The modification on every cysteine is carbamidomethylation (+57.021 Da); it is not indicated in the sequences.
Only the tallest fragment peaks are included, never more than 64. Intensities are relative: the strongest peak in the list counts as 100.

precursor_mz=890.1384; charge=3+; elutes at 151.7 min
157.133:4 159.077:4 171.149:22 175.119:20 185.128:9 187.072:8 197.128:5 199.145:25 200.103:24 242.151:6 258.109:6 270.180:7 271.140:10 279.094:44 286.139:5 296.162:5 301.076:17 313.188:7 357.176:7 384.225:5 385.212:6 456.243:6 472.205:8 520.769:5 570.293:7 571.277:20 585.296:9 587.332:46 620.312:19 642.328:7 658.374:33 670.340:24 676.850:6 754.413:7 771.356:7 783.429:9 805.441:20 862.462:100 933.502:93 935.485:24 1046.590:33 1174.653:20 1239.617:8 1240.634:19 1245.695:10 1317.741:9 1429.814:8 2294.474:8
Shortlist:
  VVADADVLGEAQALAAQIAGFAPMALR (0.99)
Mods: none | Molecular formula: C118H194N32O36S | Bonds covered: 17 of 26 | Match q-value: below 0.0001 | Protein: Enoyl-CoA hydratase/isomerase family protein (SPO1971, Q5LRZ9) | Position in protein: 196-222
Peak annotations:
ion	m/z
int. AL-CO	157.133
int. AD-CO	159.077
a2	171.149
y1	175.119
int. AL	185.128
int. AD	187.072
b2	199.145
int. AQ	200.103
int. QI	242.151
int. ADA	258.109
b3	270.180
int. AQA	271.140
int. VAD	286.139
int. QAL	313.188
int. VADA	357.176
int. AQAL	384.225
b4	385.212
b5	456.243
b6	571.277
y5	587.332
y6	658.374
b7	670.340
b8	783.429
y7	805.441
y8	862.462
y9	933.502
y10	1046.590
y11	1174.653
b13	1239.617
y12	1245.695
y14	1429.814

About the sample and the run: Organisms in this study: Alteromonas macleodii and Ruegeria pomeroyi DSS-3. Recorded for this sample: strain: DSS-3; material: cells; medium: acetate. The protein sample was treated with trypsin for digestion. Measured on Orbitrap Fusion.